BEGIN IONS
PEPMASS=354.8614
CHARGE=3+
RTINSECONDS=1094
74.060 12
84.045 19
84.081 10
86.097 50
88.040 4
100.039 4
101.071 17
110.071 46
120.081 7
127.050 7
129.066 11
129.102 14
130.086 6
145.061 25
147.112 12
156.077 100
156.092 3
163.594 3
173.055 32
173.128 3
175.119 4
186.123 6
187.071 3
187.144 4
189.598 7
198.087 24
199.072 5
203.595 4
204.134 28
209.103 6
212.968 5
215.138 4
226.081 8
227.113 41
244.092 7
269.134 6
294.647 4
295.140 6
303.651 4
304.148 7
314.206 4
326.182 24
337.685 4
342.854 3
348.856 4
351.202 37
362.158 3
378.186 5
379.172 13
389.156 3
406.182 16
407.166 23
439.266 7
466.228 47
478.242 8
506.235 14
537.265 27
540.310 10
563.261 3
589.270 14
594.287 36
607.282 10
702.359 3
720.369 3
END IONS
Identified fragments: 156.077 (y1 +H) | 227.113 (y2 +A) | 326.182 (y3 +V) | 163.594 (y3++) | 439.266 (y4 +I) | 540.310 (y5 +T) | 209.103 (y2-H2O) | 406.182 (b4-H2O) | 407.166 (b4-NH3) | 203.595 (b4-H2O++) | 506.235 (b5-NH3) | 607.282 (b6-NH3) | 303.651 (b6-H2O++) | 304.148 (b6-NH3++) | 720.369 (b7-NH3) | 101.071 (a1) | 348.856 (precursor-H2O+++) | 187.144 (internal TI-CO) | 215.138 (internal TI) | 314.206 (internal VTI) | 74.060 (T immonium) | 84.045 (Q-NH3 immonium) | 86.097 (L/I immonium) | 110.071 (H immonium)
ID: QGTHVTIVAH
Assignment confidence: secure
Chemical formula: C46H75N15O14 | Mass error: +0.5 ppm | Bonds covered: 5 of 9 | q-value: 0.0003 | Organism: Bos taurus | Precursor neutral mass: 1061.562 Da

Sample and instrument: Species: Bos taurus. Protease for the digest: trypsin. MS/MS acquired on Q Exactive HF.